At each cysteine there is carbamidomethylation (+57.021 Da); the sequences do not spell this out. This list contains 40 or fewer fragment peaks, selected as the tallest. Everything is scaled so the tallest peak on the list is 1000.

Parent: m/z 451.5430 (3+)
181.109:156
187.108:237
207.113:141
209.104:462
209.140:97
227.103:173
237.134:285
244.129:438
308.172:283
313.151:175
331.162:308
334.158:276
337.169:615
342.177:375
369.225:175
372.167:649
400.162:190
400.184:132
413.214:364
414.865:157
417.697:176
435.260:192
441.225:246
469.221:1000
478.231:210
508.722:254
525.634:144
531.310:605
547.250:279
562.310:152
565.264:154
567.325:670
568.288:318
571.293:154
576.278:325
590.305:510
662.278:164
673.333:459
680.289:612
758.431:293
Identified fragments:
ion	m/z
internal PYAH	469.221
internal YAH	372.167
y6++	337.169
b6	680.289
y6	673.333
b2	244.129
y3	342.177
y4	413.214
y5	576.278
internal PYAHV	568.288
b3	331.162
internal AHV	308.172
b5-H2O	547.250
y2-H2O	187.108
b4	478.231
b3-H2O	313.151
b2-NH3	227.103
b6-H2O	662.278
b5	565.264
y4++	207.113
Plausible peptides:
  KDSFSDPYAHVS (0.99)
PTMs: none
Chemical formula: C60H85N15O21
Calculated mass: 1351.6044 Da
Mass error: +2.0 ppm
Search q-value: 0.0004
Protein: Myoferlin (Myof, Q69ZN7)
Protein positions: 1143-1154
Species: Mus musculus
Precursor neutral mass: 1351.607 Da
Order not fixed by the main ion series: K1-D2, H10-S12

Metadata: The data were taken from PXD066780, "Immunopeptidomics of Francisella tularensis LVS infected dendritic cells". Note that the peptides were measured with no protease digestion. These spectra were measured on Q Exactive.